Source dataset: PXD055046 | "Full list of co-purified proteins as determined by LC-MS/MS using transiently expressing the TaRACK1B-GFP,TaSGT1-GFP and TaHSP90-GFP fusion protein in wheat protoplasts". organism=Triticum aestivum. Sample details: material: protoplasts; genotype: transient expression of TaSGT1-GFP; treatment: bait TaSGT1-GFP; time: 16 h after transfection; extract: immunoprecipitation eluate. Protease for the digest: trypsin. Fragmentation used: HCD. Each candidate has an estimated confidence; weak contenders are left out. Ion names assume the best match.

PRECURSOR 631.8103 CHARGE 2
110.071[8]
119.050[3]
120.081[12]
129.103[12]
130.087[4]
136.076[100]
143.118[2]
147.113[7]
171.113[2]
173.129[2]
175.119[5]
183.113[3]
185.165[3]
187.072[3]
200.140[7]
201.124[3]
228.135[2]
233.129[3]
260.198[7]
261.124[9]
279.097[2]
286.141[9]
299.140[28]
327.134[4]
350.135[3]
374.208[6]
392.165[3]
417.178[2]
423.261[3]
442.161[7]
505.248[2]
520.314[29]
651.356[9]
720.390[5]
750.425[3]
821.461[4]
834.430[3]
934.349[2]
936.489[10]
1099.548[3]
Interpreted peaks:
147.113: y1 +K
260.198: y2 +L
423.261: y3 +Y
520.314: y4 +P
651.356: y5 +M
750.425: y6 +V
821.461: y7 +A
936.489: y8 +D
1099.548: y9 +Y
327.134: b2 +YY
442.161: b3 +D
129.103: y1-H2O
130.087: y1-NH3
299.140: a2
143.118: int AV-CO
171.113: int AV
187.072: int DA
233.129: int PY-CO
261.124: int PY
279.097: int YD
286.141: int DAV
350.135: int YDA
374.208: int PYL
392.165: int MPY
417.178: int DAVM
505.248: int MPYL
136.076: immonium Y
Best candidate: YYDAVMPYLK
Probability correct: 0.99
Monoisotopic mass: 1261.6053 Da | Error: +0.6 ppm | Share of listed intensity explained: 83% | Cleavages seen: 9 of 9 | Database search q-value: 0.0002 | Measured neutral mass: 1261.606 Da | Residues whose order the peaks leave open: none